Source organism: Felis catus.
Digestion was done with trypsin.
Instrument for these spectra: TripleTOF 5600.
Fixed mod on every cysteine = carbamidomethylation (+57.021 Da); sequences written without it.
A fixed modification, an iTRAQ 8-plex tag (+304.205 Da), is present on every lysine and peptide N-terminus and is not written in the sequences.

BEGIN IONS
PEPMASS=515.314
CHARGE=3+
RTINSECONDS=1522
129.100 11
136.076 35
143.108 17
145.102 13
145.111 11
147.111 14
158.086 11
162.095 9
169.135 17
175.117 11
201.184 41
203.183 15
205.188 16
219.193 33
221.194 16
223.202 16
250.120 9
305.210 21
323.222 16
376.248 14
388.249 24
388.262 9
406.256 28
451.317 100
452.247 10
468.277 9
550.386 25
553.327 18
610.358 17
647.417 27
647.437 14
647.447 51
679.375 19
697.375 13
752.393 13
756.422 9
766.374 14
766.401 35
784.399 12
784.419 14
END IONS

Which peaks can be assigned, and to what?
451.317,y1 +K
550.386,y2 +V
647.437,y3 +P
406.256,b1 +T
553.327,b2 +F
610.358,b3 +G
697.375,b4 +S
784.419,b5 +S
679.375,b4-H2O
766.401,b5-H2O
756.422,a5
305.210,whole tag

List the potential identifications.
* TFGSSLPVK | secure

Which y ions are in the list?
y1, y2 and y3.